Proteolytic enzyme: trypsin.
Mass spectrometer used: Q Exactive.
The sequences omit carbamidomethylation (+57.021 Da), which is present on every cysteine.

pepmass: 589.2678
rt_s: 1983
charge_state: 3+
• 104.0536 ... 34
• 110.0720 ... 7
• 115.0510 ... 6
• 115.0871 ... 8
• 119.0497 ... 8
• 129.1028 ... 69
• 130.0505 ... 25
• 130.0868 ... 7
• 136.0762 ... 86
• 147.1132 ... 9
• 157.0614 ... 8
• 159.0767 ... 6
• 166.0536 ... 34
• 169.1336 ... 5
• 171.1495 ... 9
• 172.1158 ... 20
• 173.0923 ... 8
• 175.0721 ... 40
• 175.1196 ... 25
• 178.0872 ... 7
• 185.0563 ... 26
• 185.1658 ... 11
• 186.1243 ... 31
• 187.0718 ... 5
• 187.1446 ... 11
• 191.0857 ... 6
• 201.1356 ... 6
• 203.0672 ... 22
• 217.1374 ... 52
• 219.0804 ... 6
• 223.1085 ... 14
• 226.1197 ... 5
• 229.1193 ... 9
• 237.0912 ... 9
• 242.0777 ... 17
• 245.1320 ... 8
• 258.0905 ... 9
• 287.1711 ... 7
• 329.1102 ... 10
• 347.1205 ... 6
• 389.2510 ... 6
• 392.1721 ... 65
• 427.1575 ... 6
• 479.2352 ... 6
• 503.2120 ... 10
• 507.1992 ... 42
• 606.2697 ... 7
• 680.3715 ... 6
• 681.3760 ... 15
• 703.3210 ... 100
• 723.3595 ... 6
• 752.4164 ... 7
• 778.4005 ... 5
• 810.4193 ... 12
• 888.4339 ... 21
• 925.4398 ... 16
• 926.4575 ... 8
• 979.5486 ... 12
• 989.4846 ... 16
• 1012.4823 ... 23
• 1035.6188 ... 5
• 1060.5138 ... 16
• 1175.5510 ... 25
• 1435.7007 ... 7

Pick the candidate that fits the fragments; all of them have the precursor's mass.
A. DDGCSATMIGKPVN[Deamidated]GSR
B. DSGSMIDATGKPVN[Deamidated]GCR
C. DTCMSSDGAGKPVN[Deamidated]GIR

Answer: B
Looking at matched b and y ions, we get 1 for A, 11 for B and 1 for C.

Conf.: 0.99
Peak assignments:
| m/z | ion |
|---|---|
| 104.05 | imm. M |
| 159.08 | int(TG) |
| 173.09 | int(AT) |
| 175.07 | a2 |
| 175.12 | y1 |
| 185.06 | b2-H2O |
| 186.12 | int(GK) |
| 187.07 | int(DA) |
| 191.09 | int(SM-CO) |
| 203.07 | b2 |
| 217.14 | int(MI-CO) |
| 219.08 | int(SM) |
| 229.12 | int(ID) |
| 242.08 | b3-H2O |
| 245.13 | int(MI) |
| 287.17 | int(TGK) |
| 329.11 | b4-H2O |
| 347.12 | b4 |
| 392.17 | y3 |
| 507.20 | y4 |
| 606.27 | y5 |
| 703.32 | y6 |
| 888.43 | y8 |
| 989.48 | y9 |
| 1060.51 | y10 |
| 1175.55 | y11 |